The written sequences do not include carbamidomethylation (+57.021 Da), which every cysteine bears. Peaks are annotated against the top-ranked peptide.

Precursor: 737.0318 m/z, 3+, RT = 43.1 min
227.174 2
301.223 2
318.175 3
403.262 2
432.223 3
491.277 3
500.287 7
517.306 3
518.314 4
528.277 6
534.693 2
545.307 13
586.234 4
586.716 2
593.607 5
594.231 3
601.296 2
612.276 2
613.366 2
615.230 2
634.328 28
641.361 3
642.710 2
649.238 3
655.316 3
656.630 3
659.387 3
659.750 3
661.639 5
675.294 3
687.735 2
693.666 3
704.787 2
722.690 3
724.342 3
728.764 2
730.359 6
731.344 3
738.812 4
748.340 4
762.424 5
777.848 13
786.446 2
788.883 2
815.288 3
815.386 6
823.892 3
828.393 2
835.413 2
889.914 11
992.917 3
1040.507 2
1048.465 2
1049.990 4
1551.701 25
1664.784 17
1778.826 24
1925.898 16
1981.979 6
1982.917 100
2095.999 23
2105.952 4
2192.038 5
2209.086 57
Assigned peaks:
634.328: y5
762.424: y6
1551.701: y13
1664.784: y14
1778.826: y15
889.914: y15²⁺
1925.898: y16
1982.917: y17
661.639: y17³⁺
2095.999: y18
227.174: b2
545.307: b5
786.446: b8
724.342: b13²⁺
823.892: y14-H2O²⁺
528.277: b5-NH3
641.361: b6-NH3
828.393: b15-NH3²⁺
2209.086: precursor
432.223: internal LGFN
Suggested sequence: ILGFNLGADDYMHKPFSQR
ID confidence: confident, 99%
Calculated mass: 2208.0786 Da; Mass error: -2.3 ppm; Intensity explained: 70%; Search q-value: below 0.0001; Protein match: Two-component response regulator chvI (chvI, A0A0H3C437); Organism: Caulobacter vibrioides; Termini: one end was not made by the enzyme; Residues whose order the peaks leave open: G7-A8, D9-H13, P15-R19

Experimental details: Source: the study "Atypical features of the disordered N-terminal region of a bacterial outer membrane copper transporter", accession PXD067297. Organism of origin: Caulobacter vibrioides NA1000. The sample: strain: NA1000; medium: PYE. Proteolysis: trypsin. MS used: timsTOF Pro.